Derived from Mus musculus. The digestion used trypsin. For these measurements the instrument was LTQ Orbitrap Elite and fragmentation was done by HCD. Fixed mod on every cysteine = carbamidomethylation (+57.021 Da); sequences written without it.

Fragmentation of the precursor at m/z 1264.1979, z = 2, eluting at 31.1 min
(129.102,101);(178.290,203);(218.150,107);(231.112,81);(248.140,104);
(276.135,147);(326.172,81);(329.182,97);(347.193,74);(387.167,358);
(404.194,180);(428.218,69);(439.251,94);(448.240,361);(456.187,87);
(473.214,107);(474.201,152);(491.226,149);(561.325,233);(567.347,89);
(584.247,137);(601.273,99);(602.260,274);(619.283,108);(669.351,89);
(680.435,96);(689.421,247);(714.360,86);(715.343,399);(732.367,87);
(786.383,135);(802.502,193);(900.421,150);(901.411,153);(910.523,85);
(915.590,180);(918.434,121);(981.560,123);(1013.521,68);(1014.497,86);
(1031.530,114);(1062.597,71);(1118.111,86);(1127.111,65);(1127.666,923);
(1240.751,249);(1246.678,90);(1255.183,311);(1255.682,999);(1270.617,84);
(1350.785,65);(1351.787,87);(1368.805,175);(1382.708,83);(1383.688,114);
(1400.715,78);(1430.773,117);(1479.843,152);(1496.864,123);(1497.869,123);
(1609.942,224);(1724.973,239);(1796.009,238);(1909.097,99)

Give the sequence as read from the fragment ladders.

The precursor at m/z 1264.1979 with charge 2+ has a neutral mass of 2526.381 Da.

y ladder (C-terminus first), start = water + proton (19.018):
y2 218.150: +199.132 = a gap that fits A + K (order open)
y3 347.193: +129.043 = E
y4 448.240: +101.047 = T
y5 561.325: +113.085 = L/I
y6 689.421: +128.096 = K
y7 802.502: +113.081 = L/I
y8 915.590: +113.088 = L/I
y10 1127.666: +212.076 = a gap that fits D + P (order open)
y11 1240.751: +113.085 = L/I
y12 1368.805: +128.054 = Q
y13 1496.864: +128.059 = Q
y14 1609.942: +113.078 = L/I
y15 1724.973: +115.031 = D
y16 1796.009: +71.036 = A
y17 1909.097: +113.088 = L/I
What remains between the final y ion and the whole peptide (MH+)? 618.29 = a gap, not read here

b-ion series, N-terminus onward, starting at 1.007 (a proton):
b2 276.135: +275.128 = a gap that fits F + Q, or K + M(+15.99) (order open)
b3 404.194: +128.059 = Q
b4 491.226: +87.032 = S
b5 619.283: +128.057 = Q
b6 732.367: +113.084 = L/I
b ion 918.434: +186.067 = a gap that fits W, or A + D, or E + G (order open)
b ion 1031.530: +113.096 = L/I
b ion 1400.715: +369.185 = a gap, not read here

From these steps alone: (275.128 Da)QSQLADLQQL(212.076 Da)LLKLTE(199.132 Da). Any L could be I.

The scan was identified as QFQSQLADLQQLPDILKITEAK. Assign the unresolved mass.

QF accounts for the 275.128 gap (calc. 275.127).
PD accounts for the 212.076 gap (calc. 212.080).
AK accounts for the 199.132 gap (calc. 199.132).
Its calculated mass is 2526.369 Da, and the precursor gives 2526.381.

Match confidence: 0.99
What each peak is: 129.102 = y1-H2O | 218.150 = y2 | 248.140 = a2 | 276.135 = b2 | 326.172 = internal LPD | 329.182 = y3-H2O | 347.193 = y3 | 387.167 = b3-NH3 | 404.194 = b3 | 448.240 = y4 | 473.214 = b4-H2O | 474.201 = b4-NH3 | 491.226 = b4 | 561.325 = y5 | 567.347 = internal PDILK | 601.273 = b5-H2O | 602.260 = b5-NH3 | 619.283 = b5 | 680.435 = internal PDILKI | 689.421 = y6 | 714.360 = b6-H2O | 715.343 = b6-NH3 | 732.367 = b6 | 786.383 = b7-NH3 | 802.502 = y7 | 900.421 = b8-H2O | 901.411 = b8-NH3 | 915.590 = y8 | 918.434 = b8 | 1014.497 = b9-NH3 | 1031.530 = b9 | 1062.597 = y19^2+ | 1118.111 = y20-NH3^2+ | 1127.666 = y10 | 1240.751 = y11 | 1255.183 = p-H2O^2+ | 1255.682 = p-NH3^2+ | 1270.617 = b11-NH3 | 1350.785 = y12-H2O | 1351.787 = y12-NH3 | 1368.805 = y12 | 1382.708 = b12-H2O | 1383.688 = b12-NH3 | 1400.715 = b12 | 1479.843 = y13-NH3 | 1496.864 = y13 | 1497.869 = y13 isotope | 1609.942 = y14 | 1724.973 = y15 | 1796.009 = y16 | 1909.097 = y17